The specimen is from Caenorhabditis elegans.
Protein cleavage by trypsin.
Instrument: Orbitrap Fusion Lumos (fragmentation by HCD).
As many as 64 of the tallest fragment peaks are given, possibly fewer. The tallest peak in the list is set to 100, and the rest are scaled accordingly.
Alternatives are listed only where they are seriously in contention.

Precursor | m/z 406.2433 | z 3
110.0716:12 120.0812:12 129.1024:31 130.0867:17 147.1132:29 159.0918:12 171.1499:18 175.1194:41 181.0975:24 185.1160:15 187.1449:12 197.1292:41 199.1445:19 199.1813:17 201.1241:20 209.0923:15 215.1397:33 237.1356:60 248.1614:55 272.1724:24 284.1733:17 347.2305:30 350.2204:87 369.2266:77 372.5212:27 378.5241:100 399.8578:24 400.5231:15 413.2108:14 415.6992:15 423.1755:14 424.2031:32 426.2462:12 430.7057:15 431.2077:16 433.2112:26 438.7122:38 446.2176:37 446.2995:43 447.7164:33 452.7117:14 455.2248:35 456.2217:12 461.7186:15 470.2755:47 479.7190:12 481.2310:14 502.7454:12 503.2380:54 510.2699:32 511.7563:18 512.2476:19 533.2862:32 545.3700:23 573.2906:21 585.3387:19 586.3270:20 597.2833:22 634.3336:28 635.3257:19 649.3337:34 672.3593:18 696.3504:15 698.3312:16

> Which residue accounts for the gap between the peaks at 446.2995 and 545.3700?
The spacing of 99.0705 matches valine (V), whose residue mass is 99.0684.

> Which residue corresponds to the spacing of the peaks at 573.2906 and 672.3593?
Observed difference: 99.0687. Matching residue: valine (V). Residue mass: 99.0684.

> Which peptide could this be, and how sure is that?
1. SKDLEVVVVTK (99%)

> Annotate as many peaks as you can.
y1+ (147.1132); y2+ (248.1614); y3+ (347.2305); y4+ (446.2995); y5+ (545.3700); b5+ (573.2906); b6+ (672.3593); y1-H2O+ (129.1024); y1-NH3+ (130.0867); y4-NH3++ (215.1397)
Further peaks fit a co-eluting peptide: VHIPSDVTPPR (3+, m/z 406.56): y1+ (175.1194); b2+ (237.1356); y2+ (272.1724); b3+ (350.2204); y3+ (369.2266); y4+ (470.2755); b6+ (649.3337)